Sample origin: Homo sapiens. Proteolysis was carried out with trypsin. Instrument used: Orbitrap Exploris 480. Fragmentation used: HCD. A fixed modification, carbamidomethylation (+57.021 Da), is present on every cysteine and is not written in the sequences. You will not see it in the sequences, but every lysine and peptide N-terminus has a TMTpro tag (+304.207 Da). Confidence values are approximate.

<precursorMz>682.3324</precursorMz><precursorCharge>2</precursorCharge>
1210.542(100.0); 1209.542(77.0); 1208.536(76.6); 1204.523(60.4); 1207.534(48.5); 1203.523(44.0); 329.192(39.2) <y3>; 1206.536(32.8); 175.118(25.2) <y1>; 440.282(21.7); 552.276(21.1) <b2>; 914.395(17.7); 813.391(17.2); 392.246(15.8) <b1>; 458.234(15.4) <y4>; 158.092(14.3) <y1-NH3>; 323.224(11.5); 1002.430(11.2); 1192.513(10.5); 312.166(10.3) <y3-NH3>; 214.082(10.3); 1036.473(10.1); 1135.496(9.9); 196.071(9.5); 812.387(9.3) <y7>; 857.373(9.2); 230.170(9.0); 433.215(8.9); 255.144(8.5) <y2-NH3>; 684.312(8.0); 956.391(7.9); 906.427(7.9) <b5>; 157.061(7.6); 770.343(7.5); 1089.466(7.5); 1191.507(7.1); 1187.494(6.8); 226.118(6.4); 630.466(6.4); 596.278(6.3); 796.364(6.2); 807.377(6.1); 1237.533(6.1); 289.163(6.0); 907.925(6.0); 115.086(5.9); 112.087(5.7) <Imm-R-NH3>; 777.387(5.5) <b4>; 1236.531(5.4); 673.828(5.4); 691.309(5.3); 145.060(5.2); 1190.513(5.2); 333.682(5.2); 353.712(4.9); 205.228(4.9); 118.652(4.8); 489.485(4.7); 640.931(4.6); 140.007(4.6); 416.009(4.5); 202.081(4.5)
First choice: SCPQEEGPR, 99%
Modified residues: only the fixed ones
Monoisotopic mass: 1362.6523 Da
Bond coverage: 6 of 8
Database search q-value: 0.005
Source protein: Smoothelin (SMTN, P53814)
Species: Homo sapiens
Observed mass: 1362.650 Da
Residues whose order the peaks leave open: P3-Q4, G7-P8